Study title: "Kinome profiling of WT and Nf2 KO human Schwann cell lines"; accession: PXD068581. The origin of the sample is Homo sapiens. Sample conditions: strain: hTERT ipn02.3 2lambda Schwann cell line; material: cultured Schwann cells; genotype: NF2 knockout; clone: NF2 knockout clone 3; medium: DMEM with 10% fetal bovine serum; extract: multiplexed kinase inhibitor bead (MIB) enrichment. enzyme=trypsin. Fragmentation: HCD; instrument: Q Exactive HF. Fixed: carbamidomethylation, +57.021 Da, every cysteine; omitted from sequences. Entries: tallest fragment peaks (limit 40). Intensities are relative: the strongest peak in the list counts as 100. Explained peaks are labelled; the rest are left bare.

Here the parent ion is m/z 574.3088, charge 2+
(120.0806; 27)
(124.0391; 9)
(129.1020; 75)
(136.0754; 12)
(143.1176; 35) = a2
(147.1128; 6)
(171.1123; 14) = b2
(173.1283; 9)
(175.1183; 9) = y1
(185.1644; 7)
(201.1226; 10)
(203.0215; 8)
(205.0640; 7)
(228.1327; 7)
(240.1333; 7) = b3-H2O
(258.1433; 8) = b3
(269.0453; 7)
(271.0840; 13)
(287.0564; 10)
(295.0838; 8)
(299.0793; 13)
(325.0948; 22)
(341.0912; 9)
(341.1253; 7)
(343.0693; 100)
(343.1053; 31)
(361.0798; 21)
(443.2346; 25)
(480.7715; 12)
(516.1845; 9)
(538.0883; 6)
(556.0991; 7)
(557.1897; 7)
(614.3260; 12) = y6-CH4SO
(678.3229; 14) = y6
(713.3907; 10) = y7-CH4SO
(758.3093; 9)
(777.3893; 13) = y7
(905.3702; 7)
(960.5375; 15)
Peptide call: GLSLVEM(+15.99)AVGR
Posterior probability: 0.85
PTMs: oxidation on M7
Elemental formula: C48H86N14O16S
Precursor mass error: -3.2 ppm
Explained intensity: 19%
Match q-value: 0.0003
Source protein: Dual specificity mitogen-activated protein kinase kinase 1 (MAP2K1, Q02750)
Protein's organism: Homo sapiens
Observed mass: 1146.603 Da
Order not fixed by the main ion series: G1-L2, E6-G10